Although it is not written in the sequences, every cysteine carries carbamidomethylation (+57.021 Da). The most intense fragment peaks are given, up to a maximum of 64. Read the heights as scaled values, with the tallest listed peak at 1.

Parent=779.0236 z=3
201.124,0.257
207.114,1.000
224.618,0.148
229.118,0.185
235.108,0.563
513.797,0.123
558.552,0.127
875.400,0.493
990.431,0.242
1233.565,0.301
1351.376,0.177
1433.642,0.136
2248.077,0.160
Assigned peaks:
875.400	y7
990.431	y8
1233.565	y10
1433.642	y12
235.108	b2
207.114	a2
201.124	int SL
229.118	int ID
Proposed sequence: AYIDYFESLDKDGGFFYER (probable)
Modifications: none | Elemental formula: C110H147N23O34 | Precursor error: +0.4 ppm | Share of listed intensity explained: 81% | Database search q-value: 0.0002 | Taxon: Verticillium dahliae | Observed mass: 2334.049 Da | Order not fixed by the main ion series: A1-Y2, I3-E7, S8-L9, D10-K11, G13-R19

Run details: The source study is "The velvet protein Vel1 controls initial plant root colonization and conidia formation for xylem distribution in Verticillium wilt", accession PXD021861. Biological source: Verticillium dahliae JR2. Sample conditions: strain: JR2; material: mycelium; medium: potato dextrose medium; time: 72 h growth; extract: GFP-Trap affinity pull-down. Cleaved with trypsin. Instrument | Q Exactive HF. Fragments with a clear isotope pattern were recalculated as singly charged ions.